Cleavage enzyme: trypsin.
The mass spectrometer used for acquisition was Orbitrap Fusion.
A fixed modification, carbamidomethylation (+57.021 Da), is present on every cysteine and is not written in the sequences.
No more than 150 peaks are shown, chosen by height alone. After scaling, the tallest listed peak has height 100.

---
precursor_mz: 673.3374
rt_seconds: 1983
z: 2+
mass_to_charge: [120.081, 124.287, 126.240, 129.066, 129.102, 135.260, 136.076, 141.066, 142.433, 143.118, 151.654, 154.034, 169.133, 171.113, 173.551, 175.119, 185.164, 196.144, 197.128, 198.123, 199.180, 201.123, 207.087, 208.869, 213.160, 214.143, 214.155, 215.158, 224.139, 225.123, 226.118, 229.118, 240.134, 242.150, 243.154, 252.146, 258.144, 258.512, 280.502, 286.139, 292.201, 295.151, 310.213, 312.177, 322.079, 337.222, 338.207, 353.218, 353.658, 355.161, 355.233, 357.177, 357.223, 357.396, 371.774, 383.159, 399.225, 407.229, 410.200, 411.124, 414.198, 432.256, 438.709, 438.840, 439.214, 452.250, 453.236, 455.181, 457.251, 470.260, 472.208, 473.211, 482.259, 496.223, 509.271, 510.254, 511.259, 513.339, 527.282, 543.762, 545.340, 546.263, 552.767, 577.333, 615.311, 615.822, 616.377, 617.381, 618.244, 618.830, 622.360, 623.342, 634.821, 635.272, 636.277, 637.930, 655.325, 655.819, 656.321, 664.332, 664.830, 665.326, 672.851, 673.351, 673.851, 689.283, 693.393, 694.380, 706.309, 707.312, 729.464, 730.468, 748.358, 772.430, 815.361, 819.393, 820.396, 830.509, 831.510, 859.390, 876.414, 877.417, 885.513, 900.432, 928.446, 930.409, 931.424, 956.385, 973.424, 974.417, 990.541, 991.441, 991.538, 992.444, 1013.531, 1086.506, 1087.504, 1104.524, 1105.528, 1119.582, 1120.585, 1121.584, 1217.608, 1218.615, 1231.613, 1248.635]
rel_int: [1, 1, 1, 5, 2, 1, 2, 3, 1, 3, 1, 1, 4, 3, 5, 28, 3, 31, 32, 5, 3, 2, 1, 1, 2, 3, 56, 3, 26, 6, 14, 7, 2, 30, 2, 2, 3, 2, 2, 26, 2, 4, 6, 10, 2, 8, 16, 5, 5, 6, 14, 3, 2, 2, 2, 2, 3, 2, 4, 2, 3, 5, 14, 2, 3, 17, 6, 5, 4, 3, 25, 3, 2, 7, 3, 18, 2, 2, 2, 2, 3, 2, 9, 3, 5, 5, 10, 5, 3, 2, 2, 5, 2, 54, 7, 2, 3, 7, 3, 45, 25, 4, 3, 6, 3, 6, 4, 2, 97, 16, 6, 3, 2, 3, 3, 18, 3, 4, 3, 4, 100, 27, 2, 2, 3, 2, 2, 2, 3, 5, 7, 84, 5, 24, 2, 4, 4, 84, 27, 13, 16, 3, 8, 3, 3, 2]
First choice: QLLDGLAYCHR
P(correct): 99%
Next best: none found
Chemical formula: C58H92N18O17S
Theoretical neutral mass: 1344.6609 Da
Mass error: -0.5 ppm
Explained intensity: 76%
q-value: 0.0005
Observed mass: 1344.660 Da
Annotated peaks: y1 = 175.119 | y2 = 312.177 | y3 = 472.208 | y4 = 635.272 | y5 = 706.309 | y5++ = 353.658 | y6 = 819.393 | y6++ = 410.200 | y7 = 876.414 | y7++ = 438.709 | y8 = 991.441 | y8++ = 496.223 | y9 = 1104.524 | y9++ = 552.767 | y10 = 1217.608 | b2 = 242.150 | b3 = 355.233 | b4 = 470.260 | b5 = 527.282 | y2-NH3 = 295.151 | y3-NH3 = 455.181 | y4-NH3 = 618.244 | y5-NH3 = 689.283 | y7-NH3 = 859.390 | y8-H2O = 973.424 | y8-NH3 = 974.417 | y9-H2O = 1086.506 | y9-NH3 = 1087.504 | y9-H2O++ = 543.762 | b2-H2O = 224.139 | b2-NH3 = 225.123 | b3-H2O = 337.222 | b3-NH3 = 338.207 | b4-H2O = 452.250 | b4-NH3 = 453.236 | b5-H2O = 509.271 | b5-NH3 = 510.254 | b6-H2O = 622.360 | b6-NH3 = 623.342 | b7-H2O = 693.393 | b7-NH3 = 694.380 | a2 = 214.155 | precursor-H2O++ = 664.332 | int(GL-CO) = 143.118 | int(GL) = 171.113 | int(LD-CO) = 201.123 | int(LD) = 229.118 | int(LDG) = 286.139 | int(DGLA) = 357.177 | int(LLDG) = 399.225 | imm(Y) = 136.076 | a2 isotope = 215.158 | b2 isotope = 243.154 | y7++ isotope = 439.214 | y3 isotope = 473.211 | b5-NH3 isotope = 511.259 | y4 isotope = 636.277 | precursor-H2O++ isotope = 664.830 | precursor-H2O++ 2nd isotope = 665.326 | y5 isotope = 707.312 | y6 isotope = 820.396 | y7 isotope = 877.417 | y8 isotope = 992.444 | y9 isotope = 1105.528 | y10 isotope = 1218.615